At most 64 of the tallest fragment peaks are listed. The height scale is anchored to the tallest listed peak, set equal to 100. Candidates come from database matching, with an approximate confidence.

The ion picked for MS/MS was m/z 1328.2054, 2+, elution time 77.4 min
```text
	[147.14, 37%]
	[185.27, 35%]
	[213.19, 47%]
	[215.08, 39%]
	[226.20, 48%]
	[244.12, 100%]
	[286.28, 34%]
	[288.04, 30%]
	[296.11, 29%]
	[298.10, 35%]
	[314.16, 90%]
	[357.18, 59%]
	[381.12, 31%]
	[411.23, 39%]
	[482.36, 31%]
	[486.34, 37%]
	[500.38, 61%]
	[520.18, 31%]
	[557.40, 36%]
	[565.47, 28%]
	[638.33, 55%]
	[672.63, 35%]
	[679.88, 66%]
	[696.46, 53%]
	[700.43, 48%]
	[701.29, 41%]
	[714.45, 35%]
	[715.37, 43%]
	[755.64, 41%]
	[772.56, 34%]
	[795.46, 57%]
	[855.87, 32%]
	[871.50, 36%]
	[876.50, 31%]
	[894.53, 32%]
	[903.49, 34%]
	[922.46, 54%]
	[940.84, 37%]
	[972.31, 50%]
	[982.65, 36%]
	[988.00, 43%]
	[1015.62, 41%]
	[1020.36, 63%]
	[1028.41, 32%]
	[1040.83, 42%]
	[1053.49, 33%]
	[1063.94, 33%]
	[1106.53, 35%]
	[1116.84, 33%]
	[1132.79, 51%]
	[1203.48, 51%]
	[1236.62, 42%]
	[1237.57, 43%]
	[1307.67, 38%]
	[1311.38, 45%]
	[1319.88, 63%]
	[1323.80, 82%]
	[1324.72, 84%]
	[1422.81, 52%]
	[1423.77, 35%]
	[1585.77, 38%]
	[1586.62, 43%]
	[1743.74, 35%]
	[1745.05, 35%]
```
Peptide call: LVTLTADVVSAYVSNNHVQSAELPK (prob. 99%)
Molecular formula: C117H191N31O39
Monoisotopic mass: 2654.3915 Da
Explained intensity: 43%
Protein: MucR family transcriptional regulator (BK022_13620, A0A1S1P548)
Taxon: Methylorubrum extorquens
Measured neutral mass: 2654.396 Da
Residues the ladder does not order: L1-V2, L4-D7, S10-A11, N15-H17, Q19-S20
Fragment annotation: y1+ at 147.14; a2+ at 185.27; b2+ at 213.19; y2-H2O+ at 226.20; y2+ at 244.12; a3+ at 286.28; b3-H2O+ at 296.11; b3+ at 314.16; y3+ at 357.18; y4+ at 486.34; y5+ at 557.40; b7-H2O+ at 696.46; b7+ at 714.45; y7+ at 772.56; b8-H2O+ at 795.46; y8+ at 871.50; b9-H2O+ at 894.53; y11+ at 1236.62; y12+ at 1323.80; y12+ isotope at 1324.72; y13+ at 1422.81; y13+ isotope at 1423.77; y14+ at 1585.77; y14+ isotope at 1586.62; y16+ at 1743.74

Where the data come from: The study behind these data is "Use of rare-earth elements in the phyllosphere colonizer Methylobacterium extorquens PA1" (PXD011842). The sample originates from Methylorubrum extorquens PA1. Conditions of this sample: strain: PA1; material: bacterial cells. Proteins were cut into peptides with trypsin. MS2 spectra: HCD, acquired on Orbitrap Fusion. Fragment m/z values are accurate only to about 0.5.